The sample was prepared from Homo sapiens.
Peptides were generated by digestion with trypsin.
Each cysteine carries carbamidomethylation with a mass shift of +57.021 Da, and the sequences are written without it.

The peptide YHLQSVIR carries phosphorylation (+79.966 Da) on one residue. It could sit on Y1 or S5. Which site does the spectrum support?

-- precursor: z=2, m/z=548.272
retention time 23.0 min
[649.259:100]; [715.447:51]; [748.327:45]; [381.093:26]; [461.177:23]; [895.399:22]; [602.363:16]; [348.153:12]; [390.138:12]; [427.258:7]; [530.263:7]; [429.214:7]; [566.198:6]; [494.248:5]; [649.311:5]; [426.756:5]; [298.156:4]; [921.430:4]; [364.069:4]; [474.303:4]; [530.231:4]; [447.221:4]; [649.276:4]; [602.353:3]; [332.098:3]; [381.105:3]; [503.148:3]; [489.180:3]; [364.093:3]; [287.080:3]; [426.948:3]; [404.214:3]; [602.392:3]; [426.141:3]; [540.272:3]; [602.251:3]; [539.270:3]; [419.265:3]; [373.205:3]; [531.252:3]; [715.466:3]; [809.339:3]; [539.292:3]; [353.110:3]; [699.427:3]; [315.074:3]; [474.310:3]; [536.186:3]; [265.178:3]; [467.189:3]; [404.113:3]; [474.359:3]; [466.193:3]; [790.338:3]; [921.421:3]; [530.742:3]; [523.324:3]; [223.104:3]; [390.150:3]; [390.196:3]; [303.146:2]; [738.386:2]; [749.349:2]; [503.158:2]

The evidence from b2 at 381.093, y5 at 602.363 and y6 at 715.447 fits Y1 and not S5. The modification lies on Y1, hence Y[Phospho]HLQSVIR.

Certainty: firm, 99%
Peak assignments: 381.093: b2 | 426.756: y7++ | 474.303: y4 | 539.270: precursor-H2O++ | 602.363: y5 | 715.447: y6 | 921.421: b7